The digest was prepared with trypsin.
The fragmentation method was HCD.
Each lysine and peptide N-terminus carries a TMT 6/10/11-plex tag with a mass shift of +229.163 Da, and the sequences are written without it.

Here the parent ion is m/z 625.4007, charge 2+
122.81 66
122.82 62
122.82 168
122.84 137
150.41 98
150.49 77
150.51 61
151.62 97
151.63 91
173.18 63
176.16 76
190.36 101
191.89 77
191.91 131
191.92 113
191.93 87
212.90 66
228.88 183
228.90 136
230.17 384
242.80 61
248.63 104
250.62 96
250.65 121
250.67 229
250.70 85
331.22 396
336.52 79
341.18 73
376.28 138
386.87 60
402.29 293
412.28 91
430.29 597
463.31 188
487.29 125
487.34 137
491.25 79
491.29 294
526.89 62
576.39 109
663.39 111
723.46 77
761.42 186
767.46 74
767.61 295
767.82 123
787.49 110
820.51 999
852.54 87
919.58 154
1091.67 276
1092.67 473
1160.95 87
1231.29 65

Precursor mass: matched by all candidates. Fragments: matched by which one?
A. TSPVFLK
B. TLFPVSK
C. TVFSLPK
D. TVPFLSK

Selected: D, TVPFLSK. A count of matched b and y ions gives 3 for A, 5 for B, 5 for C and 9 for D.

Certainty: 0.99
Peaks accounted for:
230.17 tag ion
331.22 b1
376.28 y1
402.29 a2
412.28 b2-H2O
430.29 b2
463.31 y2
576.39 y3
723.46 y4
787.49 b5
820.51 y5
919.58 y6